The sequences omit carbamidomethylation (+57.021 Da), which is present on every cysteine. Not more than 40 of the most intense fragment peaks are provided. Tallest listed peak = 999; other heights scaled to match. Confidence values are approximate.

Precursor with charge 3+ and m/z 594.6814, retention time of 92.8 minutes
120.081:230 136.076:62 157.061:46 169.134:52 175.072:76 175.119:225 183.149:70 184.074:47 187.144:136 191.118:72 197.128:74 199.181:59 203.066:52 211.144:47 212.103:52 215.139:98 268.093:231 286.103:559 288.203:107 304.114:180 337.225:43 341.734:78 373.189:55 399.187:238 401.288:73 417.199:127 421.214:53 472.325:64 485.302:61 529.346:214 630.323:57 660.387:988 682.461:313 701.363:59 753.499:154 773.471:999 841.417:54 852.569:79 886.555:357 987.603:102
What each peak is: 175.119 y1 +R, 472.325 y4 +LLA, 682.461 y6 +PL, 341.734 y6²⁺, 753.499 y7 +A, 852.569 y8 +V, 373.189 b4, 630.323 b7 +SAV, 701.363 b8 +A, 841.417 b10-H2O, 191.118 a2, 120.081 immonium F
Best match: FAT(-18.01)ASAVAASAVAPLLLAR [0.30]; alternatively FATAS(-18.01)AVAASAVAPLLLAR [0.05]; alternatively other [0.65]
Neutral mass: 1781.022 Da

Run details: The sample was prepared from Sporothrix sp. Proteolytic enzyme: trypsin. Spectra were acquired by HCD fragmentation; the instrument was Orbitrap Exploris 480.